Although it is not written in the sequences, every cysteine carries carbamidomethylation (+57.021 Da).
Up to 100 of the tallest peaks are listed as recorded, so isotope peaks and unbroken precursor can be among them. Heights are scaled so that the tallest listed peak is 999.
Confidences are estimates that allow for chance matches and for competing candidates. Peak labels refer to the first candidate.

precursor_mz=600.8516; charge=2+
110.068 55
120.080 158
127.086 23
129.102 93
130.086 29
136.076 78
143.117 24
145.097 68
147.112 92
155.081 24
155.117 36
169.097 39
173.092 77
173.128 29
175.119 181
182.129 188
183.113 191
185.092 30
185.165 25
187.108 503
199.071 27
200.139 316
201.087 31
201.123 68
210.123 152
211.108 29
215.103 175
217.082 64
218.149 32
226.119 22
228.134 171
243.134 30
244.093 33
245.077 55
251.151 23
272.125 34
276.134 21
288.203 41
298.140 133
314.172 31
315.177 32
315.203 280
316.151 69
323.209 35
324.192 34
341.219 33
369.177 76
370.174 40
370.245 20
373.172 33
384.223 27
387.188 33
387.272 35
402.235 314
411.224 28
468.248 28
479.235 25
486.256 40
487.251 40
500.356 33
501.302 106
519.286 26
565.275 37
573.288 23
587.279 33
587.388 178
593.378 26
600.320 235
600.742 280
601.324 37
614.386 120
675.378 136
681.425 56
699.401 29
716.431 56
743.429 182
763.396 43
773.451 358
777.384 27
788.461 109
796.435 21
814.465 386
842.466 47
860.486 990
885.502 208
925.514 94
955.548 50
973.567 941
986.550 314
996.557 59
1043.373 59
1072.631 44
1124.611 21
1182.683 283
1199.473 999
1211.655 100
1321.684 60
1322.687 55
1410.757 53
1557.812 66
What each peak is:
mz,ion
175.12,y1+ +R
288.20,y2+ +I
387.27,y3+ +V
500.36,y4+ +I
587.39,y5+ +S
716.43,y6+ +E
773.45,y7+ +G
860.49,y8+ +S
973.57,y9+ +I
1072.63,y10+ +V
228.13,b2+ +QV
341.22,b3+ +I
370.25,y3-NH3+
699.40,y6-NH3+
842.47,y8-H2O+
210.12,b2-H2O+
211.11,b2-NH3+
323.21,b3-H2O+
324.19,b3-NH3+
411.22,b4-NH3+
468.25,b5-NH3+
200.14,a2+
387.19,int. ISGE
Call: QVISGESIVIR
Posterior probability: 99%
PTMs: none
Formula: C52H93N15O17
Theoretical neutral mass: 1199.6874 Da
Bonds covered: 10 of 10
Observed mass: 1199.689 Da
Residues the ladder does not order: none

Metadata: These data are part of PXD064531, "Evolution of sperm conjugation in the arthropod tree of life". Digestion: trypsin. Spectra from Orbitrap Fusion Lumos.